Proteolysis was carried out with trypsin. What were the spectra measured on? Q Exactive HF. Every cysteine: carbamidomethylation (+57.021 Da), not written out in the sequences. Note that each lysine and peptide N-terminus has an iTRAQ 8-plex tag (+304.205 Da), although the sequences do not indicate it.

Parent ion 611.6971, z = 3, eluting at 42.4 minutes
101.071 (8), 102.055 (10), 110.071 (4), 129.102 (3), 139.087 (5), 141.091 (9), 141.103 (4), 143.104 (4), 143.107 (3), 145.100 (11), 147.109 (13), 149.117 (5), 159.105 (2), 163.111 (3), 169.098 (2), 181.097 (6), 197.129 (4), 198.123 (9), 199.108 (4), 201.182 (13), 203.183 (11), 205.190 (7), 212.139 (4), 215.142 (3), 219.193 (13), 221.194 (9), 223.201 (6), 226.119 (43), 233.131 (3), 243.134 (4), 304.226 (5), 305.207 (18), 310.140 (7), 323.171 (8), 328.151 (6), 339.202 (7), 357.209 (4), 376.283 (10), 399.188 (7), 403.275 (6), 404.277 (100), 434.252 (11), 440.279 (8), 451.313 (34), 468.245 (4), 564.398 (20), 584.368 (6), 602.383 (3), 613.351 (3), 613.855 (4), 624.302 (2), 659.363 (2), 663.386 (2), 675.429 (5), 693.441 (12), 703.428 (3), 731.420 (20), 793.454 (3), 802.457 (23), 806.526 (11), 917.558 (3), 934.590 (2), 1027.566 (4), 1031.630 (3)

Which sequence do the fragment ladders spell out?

Precursor neutral mass is 1832.069 Da (m/z 611.6971, charge state 3+).

y ladder, starting at 19.018 for water plus a proton, read from the C-terminus:
y1 451.313: +432.295 = K(+304.21)
y2 564.398: +113.085 = L/I
y3 693.441: +129.043 = E
y4 806.526: +113.085 = L/I
y5 934.590: +128.064 = Q
y6 1031.630: +97.040 = P
From the last y ion to the intact peptide (MH+): 801.45 = unidentified residues

Here is the b series, read from the N-terminus and starting from a proton (1.007):
b1 404.277: +403.270 = V with the terminal +304.21
b3 602.383: +198.106 = a gap, perhaps P + T
b4 731.420: +129.037 = E
b5 802.457: +71.037 = A
b7 1027.566: +225.109 = a gap, perhaps P + Q

Partial sequence: V<198.106>EAPQLELK. Read L as L or I.

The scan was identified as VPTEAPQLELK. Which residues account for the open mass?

PT accounts for the 198.106 gap (calc. 198.100).
Total: 1832.087 Da calculated, 1832.069 Da from the precursor.

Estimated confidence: very high, 99%
Peak assignments:
451.31 y1
564.40 y2
693.44 y3
806.53 y4
934.59 y5
1031.63 y6
404.28 b1
602.38 b3
731.42 b4
802.46 b5
1027.57 b7
675.43 y3-18
917.56 y5-17
584.37 b3-18
376.28 a1
703.43 a4
169.10 internal-AP
181.10 internal-PT-18
198.12 internal-PQ-28
199.11 internal-PT
226.12 internal-PQ
243.13 internal-LE
310.14 internal-PTE-18
328.15 internal-PTE
339.20 internal-PQL
399.19 internal-PTEA
468.25 internal-PQLE
101.07 imm. Q
102.06 imm. E